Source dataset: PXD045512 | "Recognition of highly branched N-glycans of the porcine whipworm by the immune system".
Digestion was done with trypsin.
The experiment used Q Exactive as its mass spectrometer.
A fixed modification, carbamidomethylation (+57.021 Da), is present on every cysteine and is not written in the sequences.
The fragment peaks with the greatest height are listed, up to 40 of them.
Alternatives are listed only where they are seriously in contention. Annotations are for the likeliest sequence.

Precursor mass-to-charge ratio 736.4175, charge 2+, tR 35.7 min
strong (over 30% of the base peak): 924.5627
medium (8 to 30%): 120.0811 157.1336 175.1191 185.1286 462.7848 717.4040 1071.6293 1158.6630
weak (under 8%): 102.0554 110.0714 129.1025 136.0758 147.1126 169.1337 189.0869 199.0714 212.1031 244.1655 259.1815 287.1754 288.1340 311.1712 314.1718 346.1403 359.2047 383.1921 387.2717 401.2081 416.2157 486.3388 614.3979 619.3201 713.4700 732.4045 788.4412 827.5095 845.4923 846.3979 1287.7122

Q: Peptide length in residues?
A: Residues: 13.

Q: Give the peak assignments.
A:
m/z 924.56: y8
m/z 157.13: a2
m/z 185.13: b2
m/z 120.08: immonium F
m/z 1158.66: y10
m/z 175.12: y1
m/z 1071.63: y9
m/z 462.78: y8++
m/z 614.40: y5
m/z 212.10: internal-PN
m/z 827.51: y7
m/z 1287.71: y11
m/z 383.19: b4-H2O
m/z 713.47: y6
m/z 102.06: immonium E
m/z 314.17: b3
m/z 387.27: y3
m/z 486.34: y4
m/z 311.17: internal-PNV

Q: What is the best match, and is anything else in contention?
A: ALESFPNVQVLVR - 0.99

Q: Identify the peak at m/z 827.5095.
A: The ion observed at m/z 827.5095 is y7. It represents the last 7 residues (NVQVLVR), charge 1+.

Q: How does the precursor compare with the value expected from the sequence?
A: With a calculated m/z of 736.4170, the error comes to +0.7 ppm.

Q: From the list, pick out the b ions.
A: b2 and b3.